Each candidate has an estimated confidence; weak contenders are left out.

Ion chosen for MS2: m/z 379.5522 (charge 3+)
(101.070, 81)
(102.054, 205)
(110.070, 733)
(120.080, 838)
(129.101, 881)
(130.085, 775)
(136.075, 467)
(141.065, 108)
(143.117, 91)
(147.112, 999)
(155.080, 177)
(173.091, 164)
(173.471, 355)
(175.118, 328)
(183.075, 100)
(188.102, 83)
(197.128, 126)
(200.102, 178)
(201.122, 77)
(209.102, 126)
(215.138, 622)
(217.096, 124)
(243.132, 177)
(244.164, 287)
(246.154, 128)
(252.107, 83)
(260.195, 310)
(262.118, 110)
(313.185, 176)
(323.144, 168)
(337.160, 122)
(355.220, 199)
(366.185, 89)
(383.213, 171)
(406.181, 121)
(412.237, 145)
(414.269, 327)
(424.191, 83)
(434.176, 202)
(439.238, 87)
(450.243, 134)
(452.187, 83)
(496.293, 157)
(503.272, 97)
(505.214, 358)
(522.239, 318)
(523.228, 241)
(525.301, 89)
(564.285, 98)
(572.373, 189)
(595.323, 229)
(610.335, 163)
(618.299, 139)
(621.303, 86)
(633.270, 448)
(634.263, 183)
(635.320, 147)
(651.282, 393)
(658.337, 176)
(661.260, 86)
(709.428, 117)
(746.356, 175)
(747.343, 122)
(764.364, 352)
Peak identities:
mz,ion
101.070,imm(Q)
102.054,imm(E)
110.070,imm(H)
129.101,y1-H2O
130.085,y1-NH3
147.112,y1
215.138,a2
243.132,b2
260.195,y2
313.185,internal AQL
323.144,internal ANH
337.160,internal HAQ
355.220,y6²⁺
412.237,y7²⁺
450.243,internal HAQL
452.187,internal EANH
503.272,y9-H2O²⁺
572.373,y5
618.299,b6-H2O
709.428,y6
746.356,b7-H2O
747.343,b7-NH3
764.364,b7
Interpretation: LEANHAQLIK
Confidence: 0.99
Modifications: none | Elemental formula: C50H85N15O15 | Calculated mass: 1135.6350 Da | Mass error: -0.2 ppm | Matched intensity: 46% | Cleavages seen: 7 of 9 | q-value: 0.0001 | Protein match: Serum deprivation-response-like protein (ROHU_015593, A0A498NNQ1) | Taxon: Labeo rohita | Observed mass: 1135.635 Da

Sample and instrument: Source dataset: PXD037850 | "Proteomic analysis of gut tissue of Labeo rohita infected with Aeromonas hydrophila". Material from Labeo rohita was analysed. Experimental condition: material: intestine tissue; treatment: vehicle (PBS injection); time: 48 hours post infection. Proteins were subjected to digestion with trypsin. Fragment spectra were generated by HCD and measured on Orbitrap Fusion.